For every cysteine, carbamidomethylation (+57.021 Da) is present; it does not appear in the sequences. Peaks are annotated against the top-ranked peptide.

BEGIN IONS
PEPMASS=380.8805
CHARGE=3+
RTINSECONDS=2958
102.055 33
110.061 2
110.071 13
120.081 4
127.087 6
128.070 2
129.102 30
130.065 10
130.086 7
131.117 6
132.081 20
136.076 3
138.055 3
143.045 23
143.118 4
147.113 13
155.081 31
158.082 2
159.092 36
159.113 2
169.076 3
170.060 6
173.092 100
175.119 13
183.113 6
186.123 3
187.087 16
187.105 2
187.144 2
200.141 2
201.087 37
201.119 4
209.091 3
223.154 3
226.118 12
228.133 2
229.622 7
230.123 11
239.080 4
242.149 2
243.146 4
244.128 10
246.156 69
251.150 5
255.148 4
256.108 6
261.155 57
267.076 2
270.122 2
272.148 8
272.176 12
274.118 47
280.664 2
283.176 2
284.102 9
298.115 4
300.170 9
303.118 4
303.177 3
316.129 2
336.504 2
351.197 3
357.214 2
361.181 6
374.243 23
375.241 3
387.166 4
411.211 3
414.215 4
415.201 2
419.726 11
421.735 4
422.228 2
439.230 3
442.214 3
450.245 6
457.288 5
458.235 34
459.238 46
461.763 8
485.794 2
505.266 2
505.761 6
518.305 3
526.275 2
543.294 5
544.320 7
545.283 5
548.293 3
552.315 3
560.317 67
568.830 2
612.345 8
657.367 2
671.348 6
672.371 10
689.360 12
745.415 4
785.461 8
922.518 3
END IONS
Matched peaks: y1 +R (175.119) | y2 +A (246.156) | y3 +G (303.177) | y7 (745.415) | y8++ +P (421.735) | y9++ +G (450.245) | b2 +LQ (242.149) | y10-NH3++ (505.761) | Imm-W (159.092)
Rank 1: LQGPGKWAGAR (0.90)
Mods: none
Error: -0.3 ppm
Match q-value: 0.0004
Precursor neutral mass: 1139.620 Da
Residues the ladder does not order: L1-Q2, G5-A8
Probably mixed in: AEVSTIHLQSPGRK, 4+, precursor 381.46. Ions: y1 (147.113) | b2 (201.087) | y4 (457.288) | y5 (544.320) | y7 (785.461) | y8 (922.518)

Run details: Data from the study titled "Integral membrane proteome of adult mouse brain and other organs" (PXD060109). The biological material was derived from Mus musculus. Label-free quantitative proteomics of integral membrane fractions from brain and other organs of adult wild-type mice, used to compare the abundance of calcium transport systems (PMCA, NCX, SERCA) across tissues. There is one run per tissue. Conditions of this sample: genotype: wild type; material: bladder; extract: integral membrane fraction (carbonate-extracted); time: adult. Proteolysis was carried out with trypsin.